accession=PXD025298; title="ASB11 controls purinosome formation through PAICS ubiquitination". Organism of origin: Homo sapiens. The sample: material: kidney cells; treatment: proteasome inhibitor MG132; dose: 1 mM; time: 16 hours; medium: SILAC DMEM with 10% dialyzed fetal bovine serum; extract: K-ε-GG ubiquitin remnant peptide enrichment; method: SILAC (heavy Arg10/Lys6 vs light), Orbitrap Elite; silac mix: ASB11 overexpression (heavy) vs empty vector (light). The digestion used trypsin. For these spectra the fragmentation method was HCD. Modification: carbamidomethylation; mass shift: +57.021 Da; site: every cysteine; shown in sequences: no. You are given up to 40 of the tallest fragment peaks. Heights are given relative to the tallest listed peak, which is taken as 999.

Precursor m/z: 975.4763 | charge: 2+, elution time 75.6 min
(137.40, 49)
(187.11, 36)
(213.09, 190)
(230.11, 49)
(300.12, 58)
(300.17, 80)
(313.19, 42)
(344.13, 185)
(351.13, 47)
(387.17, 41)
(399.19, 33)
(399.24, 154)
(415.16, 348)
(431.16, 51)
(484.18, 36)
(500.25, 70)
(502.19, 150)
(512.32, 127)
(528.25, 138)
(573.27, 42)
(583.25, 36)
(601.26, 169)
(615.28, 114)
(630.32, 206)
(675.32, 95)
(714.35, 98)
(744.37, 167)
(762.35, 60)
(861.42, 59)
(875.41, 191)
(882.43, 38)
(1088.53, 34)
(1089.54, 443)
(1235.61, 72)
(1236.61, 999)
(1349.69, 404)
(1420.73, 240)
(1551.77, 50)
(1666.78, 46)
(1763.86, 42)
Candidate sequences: {"VSPDMAIFITMNPGYAGR(+10.01)": 0.99}
Chemical formula: C80[13C]6H134N18[15N]4O25S2 | Calculated mass: 1948.9415 Da | Precursor error: -1.7 ppm | Matched intensity: 79% | Source protein: Cytoplasmic dynein 1 heavy chain 1 (DYNC1H1, Q14204) | Position in protein: 2008-2025 | Species: Homo sapiens | Stretches of unproven order: V1-S2, P3-D4, I9-T10, P13-Y15, A16-R18
Peak identities: 1236.61: y11, 1089.54: y10, 1349.69: y12, 415.16: PDMA internal, 1420.73: y13, 630.32: y6, 875.41: y8, 213.09: PD internal, 344.13: PDM internal, 601.26: b6, 744.37: y7, 528.25: PDMAI internal, 714.35: b7, 675.32: PDMAIF internal, 861.42: b8, 300.12: SPD internal, 431.16: SPDM internal, 1551.77: y14, 1763.86: y16, 573.27: a6, 313.19: y3, 882.43: y16(2+), 583.25: b6-H2O, 187.11: b2, 399.19: b4